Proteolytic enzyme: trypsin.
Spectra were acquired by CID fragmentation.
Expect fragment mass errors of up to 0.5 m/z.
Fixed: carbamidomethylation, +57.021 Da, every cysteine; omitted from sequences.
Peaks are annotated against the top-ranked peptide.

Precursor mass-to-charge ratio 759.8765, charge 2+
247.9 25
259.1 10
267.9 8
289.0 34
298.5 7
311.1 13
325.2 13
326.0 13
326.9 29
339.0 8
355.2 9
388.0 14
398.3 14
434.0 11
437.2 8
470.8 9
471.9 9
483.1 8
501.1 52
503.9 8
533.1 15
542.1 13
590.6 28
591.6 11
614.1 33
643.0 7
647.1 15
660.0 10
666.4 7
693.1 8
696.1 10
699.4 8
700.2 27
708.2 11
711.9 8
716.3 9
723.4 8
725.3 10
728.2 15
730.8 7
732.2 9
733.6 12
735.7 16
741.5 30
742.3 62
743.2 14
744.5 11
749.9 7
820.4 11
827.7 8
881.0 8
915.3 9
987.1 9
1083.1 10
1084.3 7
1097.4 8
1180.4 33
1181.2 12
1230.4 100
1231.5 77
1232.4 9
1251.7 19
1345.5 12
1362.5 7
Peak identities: 289.0 -> y3 +GGR; 700.2 -> y7; 915.3 -> y9 +SQ; 542.1 -> y11(2+) +PA; 1180.4 -> y12 +P; 590.6 -> y12(2+); 267.9 -> b2 +[Gln->pyro-Glu]-QR; 339.0 -> b3 +A; 533.1 -> b5 +PP; 1230.4 -> b12; 1097.4 -> b11-H2O; 311.1 -> a3; 1231.5 -> b12 isotope
Likeliest peptide: [Gln->pyro-Glu]-QRAPPASQPAQDGGR (confidence 99%)
Molecular formula: C62H99N23O22
Intensity explained: 35%
Cleavages seen: 7 of 14
Observed mass: 1517.738 Da
Order not shown by the fragments: Q1-R2, S7-Q8, P9-D12, G13-R15